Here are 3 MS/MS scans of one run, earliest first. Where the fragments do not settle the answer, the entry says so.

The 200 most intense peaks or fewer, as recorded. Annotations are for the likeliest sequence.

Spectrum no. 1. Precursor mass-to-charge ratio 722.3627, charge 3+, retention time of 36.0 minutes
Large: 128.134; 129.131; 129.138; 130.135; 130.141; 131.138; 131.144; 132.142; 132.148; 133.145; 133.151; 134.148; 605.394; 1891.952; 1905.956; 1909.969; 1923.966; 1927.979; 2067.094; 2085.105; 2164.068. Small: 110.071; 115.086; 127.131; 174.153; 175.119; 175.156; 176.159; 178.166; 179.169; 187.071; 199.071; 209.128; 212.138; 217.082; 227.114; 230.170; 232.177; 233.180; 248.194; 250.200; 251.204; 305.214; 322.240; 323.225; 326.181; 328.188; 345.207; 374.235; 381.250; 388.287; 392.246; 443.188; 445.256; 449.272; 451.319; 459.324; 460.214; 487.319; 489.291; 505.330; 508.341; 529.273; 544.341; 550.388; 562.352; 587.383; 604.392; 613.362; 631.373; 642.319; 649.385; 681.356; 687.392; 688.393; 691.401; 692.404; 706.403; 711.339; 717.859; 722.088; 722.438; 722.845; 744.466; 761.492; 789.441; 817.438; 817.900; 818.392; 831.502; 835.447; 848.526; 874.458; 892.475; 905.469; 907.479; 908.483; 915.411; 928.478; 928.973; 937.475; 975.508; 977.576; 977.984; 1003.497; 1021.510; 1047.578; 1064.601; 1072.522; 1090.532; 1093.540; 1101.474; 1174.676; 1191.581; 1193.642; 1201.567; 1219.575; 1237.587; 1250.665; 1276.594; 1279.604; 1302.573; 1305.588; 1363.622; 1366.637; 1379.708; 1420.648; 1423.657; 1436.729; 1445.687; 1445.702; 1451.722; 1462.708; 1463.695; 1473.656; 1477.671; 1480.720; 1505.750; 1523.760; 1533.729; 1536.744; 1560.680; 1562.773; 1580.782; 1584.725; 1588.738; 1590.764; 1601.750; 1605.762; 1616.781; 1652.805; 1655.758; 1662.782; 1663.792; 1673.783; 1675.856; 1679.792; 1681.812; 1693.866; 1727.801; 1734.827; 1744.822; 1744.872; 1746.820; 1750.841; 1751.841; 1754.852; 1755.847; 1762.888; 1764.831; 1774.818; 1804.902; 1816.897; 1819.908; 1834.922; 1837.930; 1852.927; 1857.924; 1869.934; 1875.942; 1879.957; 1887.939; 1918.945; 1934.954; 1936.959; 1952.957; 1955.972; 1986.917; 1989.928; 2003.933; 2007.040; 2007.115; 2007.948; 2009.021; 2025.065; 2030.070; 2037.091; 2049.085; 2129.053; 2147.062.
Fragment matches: reporter ion = 127.131, reporter ion = 128.134, reporter ion = 129.131, reporter ion = 129.138, reporter ion = 130.135, reporter ion = 130.141, reporter ion = 131.138, reporter ion = 131.144, reporter ion = 132.142, reporter ion = 132.148, reporter ion = 133.145, reporter ion = 133.151, reporter ion = 134.148, whole tag = 305.214, y4²⁺ = 381.250, y1 = 451.319, b2-H3PO4 = 487.319, y6²⁺ = 489.291, y2 = 508.341, b3-H3PO4 = 544.341, y3-H2O = 587.383, y3 = 605.394, b4-H3PO4 = 631.373, b3 = 642.319, y10-H2O²⁺ = 681.356, b5-H3PO4 = 688.393, b4-H2O = 711.339, y4-NH3 = 744.466, y4 = 761.492, b6-H3PO4 = 817.438, y5-NH3 = 831.502, y5 = 848.526, b7-H3PO4 = 874.458, b6 = 915.411, y6 = 977.576, b8-H3PO4 = 1003.497, y7-NH3 = 1047.578, y7 = 1064.601, b9-H3PO4 = 1090.532, b8 = 1101.474, y8 = 1193.642, b10-H3PO4 = 1219.575, y9 = 1250.665, y10 = 1379.708, y11 = 1436.729, b12-H3PO4 = 1462.708, y12-H2O = 1505.750, y12 = 1523.760, b12 = 1560.680, y13-H2O = 1562.773, y13 = 1580.782, b14-H3PO4 = 1616.781, y14-H2O = 1675.856, y14 = 1693.866
Candidate peptides:
1) (+304.21)-S(+79.97)LGSGEGESESRPGK(+304.21), 90%
Mods: a TMTpro tag on the N-terminus, phosphorylation on S1 and a TMTpro tag on K15 | Bond coverage: 14 of 14 | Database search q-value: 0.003 | Taxon: Rattus norvegicus

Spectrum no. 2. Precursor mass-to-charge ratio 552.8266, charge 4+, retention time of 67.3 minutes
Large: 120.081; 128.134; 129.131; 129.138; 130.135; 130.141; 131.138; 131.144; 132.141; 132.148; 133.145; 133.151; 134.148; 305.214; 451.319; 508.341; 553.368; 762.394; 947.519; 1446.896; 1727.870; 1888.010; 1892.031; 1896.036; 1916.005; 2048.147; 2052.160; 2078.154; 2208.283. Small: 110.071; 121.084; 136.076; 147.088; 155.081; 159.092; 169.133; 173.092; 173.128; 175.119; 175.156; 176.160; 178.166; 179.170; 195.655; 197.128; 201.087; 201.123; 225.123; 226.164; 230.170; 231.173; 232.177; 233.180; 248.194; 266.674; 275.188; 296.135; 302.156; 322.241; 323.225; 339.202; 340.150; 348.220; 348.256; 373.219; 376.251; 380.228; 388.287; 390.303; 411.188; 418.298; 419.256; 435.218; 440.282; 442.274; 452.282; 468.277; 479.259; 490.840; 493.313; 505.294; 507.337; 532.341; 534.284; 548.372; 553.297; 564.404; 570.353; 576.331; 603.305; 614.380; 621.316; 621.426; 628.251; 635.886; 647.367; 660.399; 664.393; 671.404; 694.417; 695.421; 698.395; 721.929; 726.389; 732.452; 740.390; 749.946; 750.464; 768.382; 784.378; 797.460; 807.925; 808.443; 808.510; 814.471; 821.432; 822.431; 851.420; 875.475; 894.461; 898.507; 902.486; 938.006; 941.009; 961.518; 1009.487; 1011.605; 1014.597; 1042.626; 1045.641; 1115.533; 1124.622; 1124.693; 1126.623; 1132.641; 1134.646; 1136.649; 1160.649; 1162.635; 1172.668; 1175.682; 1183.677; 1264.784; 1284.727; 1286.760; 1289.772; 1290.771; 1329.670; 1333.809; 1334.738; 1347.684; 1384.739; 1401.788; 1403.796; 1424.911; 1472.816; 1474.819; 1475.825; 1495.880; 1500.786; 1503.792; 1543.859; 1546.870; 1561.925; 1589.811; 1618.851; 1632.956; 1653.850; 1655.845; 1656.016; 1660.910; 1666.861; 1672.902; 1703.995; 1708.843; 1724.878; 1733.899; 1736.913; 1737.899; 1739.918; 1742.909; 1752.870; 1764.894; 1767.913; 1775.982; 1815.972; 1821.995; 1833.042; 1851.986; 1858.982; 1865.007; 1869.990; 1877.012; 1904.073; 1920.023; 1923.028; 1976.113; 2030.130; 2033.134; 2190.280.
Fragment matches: none made
Candidate peptides: no reliable match

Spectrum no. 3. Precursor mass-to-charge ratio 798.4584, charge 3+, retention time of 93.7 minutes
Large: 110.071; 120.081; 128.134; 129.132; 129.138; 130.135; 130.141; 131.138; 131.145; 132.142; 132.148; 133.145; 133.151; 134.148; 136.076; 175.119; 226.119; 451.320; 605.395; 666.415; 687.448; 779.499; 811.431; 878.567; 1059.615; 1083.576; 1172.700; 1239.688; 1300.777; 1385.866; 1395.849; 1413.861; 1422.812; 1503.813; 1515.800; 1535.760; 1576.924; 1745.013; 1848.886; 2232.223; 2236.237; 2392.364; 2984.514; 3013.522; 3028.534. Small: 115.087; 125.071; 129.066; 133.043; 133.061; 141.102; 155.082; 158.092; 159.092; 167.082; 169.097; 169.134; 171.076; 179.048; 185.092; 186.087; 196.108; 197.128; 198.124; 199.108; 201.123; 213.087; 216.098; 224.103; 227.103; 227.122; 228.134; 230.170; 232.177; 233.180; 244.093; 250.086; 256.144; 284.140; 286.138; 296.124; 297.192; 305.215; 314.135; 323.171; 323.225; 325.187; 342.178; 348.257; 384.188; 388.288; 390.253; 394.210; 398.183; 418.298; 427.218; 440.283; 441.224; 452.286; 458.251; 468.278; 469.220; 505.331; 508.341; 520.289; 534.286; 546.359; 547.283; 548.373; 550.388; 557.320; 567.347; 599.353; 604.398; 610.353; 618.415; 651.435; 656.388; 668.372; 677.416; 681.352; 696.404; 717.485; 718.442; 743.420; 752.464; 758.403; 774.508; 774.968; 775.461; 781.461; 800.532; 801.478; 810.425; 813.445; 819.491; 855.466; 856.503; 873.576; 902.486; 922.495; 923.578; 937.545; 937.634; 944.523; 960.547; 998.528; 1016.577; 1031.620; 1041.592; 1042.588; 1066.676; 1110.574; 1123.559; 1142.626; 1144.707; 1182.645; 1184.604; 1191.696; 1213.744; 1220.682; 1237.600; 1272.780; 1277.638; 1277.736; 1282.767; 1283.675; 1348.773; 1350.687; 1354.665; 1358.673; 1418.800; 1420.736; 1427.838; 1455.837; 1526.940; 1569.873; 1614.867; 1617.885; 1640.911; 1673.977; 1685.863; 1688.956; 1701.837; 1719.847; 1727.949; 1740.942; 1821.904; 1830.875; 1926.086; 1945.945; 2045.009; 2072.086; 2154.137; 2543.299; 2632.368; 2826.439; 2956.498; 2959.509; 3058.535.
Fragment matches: reporter ion = 128.134, reporter ion = 129.132, reporter ion = 129.138, reporter ion = 130.135, reporter ion = 130.141, reporter ion = 131.138, reporter ion = 131.145, reporter ion = 132.142, reporter ion = 132.148, reporter ion = 133.145, reporter ion = 133.151, reporter ion = 134.148, Imm-Y = 136.076, whole tag = 305.215, a1 = 440.283, y1 = 451.320, b1 = 468.278, b2 = 567.347, b3 = 666.415, y3 = 677.416, y11²⁺ = 758.403, b4 = 779.499, b5 = 878.567, y11 = 1515.800, y12 = 1614.867, b12 = 1617.885, y13 = 1727.949, y15 = 1926.086
Candidate peptides:
1) (+304.21)-YVVLVPSELYAGVPEK(+304.21) and a sodium ion in place of a proton (+21.982 Da), position not fixed by the fragments, 90%

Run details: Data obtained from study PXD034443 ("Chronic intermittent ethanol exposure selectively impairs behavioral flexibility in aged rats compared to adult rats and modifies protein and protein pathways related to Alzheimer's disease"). Organism(s): Rattus norvegicus. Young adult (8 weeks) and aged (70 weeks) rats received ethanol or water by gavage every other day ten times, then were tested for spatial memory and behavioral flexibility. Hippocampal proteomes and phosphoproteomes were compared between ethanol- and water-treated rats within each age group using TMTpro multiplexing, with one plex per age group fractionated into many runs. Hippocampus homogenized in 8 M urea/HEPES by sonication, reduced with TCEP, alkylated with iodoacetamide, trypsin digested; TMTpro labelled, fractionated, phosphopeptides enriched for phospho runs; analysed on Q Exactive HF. Conditions of this sample: material: hippocampus; time: aged (70 weeks old at start); tmt mix: ethanol gavage and water gavage rats; fraction: 11. Enzyme: trypsin. Instrument used: Q Exactive HF.